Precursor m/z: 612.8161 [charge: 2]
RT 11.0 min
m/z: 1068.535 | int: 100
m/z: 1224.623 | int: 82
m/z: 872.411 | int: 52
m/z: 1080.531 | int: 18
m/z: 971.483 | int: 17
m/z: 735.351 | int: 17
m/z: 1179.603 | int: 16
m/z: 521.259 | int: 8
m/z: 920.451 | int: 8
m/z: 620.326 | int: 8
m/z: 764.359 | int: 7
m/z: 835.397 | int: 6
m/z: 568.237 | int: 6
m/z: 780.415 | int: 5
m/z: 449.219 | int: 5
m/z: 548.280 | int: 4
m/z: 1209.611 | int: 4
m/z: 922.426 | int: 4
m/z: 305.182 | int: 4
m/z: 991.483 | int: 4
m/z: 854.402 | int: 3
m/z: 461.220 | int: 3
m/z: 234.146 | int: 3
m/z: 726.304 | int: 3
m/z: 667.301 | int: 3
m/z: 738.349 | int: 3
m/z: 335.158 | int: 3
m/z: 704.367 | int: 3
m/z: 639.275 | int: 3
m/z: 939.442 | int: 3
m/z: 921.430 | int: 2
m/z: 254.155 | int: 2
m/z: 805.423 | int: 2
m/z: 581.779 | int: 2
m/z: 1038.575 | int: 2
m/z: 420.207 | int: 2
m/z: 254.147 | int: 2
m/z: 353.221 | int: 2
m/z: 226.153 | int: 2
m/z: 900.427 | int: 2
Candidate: (+57.02)-VPVHDVTDASK
Assignment confidence: 0.80
Annotation: y2 = 234.15 | y3 = 305.18 | y4 = 420.21 | y5 = 521.26 | y6 = 620.33 | y7 = 735.35 | y8 = 872.41 | y9 = 971.48 | y10 = 1068.54 | b2 = 254.15 | b3 = 353.22 | b6 = 704.37 | b7 = 805.42 | b8 = 920.45 | b9 = 991.48 | y8-H2O = 854.40 | a2 = 226.15 | precursor = 1224.62 | internal-PVHD = 449.22 | internal-PVHDV = 548.28

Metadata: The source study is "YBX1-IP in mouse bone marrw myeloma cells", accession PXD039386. This sample is of Mus musculus origin. Cell lysis, YBX1 immunoprecipitation, SDS-PAGE, in-gel reduction (DTT), alkylation (iodoacetamide) and trypsin digestion, peptide extraction with acetonitrile/formic acid; LC-MS/MS on Q Exactive HF. The sample: material: bone marrow myeloma cells; treatment: immunoprecipitation with anti-YBX1 antibody; extract: YBX1 immunoprecipitate, in-gel trypsin digest. Digest: trypsin. Acquisition details: instrument Q Exactive HF, fragmentation CID.